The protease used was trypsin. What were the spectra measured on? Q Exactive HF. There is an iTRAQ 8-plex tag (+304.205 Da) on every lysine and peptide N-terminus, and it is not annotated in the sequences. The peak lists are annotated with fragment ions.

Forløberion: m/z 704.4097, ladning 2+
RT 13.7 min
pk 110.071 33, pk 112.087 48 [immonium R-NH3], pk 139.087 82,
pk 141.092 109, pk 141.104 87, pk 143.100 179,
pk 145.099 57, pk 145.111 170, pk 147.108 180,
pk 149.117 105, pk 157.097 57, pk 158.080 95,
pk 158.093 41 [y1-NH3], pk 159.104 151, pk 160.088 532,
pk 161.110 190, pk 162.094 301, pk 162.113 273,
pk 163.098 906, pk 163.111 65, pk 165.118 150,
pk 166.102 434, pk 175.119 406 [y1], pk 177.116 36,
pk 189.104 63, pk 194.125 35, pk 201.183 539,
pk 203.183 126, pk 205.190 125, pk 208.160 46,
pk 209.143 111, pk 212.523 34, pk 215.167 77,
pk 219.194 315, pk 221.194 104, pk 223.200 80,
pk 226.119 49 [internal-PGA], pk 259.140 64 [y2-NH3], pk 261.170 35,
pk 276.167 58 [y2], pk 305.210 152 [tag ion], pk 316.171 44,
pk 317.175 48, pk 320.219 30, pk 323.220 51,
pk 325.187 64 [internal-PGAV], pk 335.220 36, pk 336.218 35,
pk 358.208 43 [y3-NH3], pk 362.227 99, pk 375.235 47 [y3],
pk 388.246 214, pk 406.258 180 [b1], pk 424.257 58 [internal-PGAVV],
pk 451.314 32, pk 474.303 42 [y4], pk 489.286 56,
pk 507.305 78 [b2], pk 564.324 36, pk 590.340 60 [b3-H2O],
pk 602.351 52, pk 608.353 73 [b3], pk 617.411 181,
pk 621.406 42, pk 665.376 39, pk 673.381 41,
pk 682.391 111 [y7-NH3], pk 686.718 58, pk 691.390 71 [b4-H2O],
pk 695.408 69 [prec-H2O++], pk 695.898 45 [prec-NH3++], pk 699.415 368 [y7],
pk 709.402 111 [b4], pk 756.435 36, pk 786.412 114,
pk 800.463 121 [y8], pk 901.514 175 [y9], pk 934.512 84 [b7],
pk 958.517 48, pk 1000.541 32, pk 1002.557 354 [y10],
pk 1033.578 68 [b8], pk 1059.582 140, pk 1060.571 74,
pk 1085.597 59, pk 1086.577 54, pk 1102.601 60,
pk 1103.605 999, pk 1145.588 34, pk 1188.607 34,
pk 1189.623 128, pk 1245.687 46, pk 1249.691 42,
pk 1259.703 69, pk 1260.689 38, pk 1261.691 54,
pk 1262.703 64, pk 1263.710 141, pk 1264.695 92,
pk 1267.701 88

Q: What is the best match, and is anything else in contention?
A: TTTTPGAVVTR (prob. 0.99)

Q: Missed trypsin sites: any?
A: Missed cleavages: none.

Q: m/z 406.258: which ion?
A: That peak, m/z 406.258, is b1: the first residue (T), charge 1+.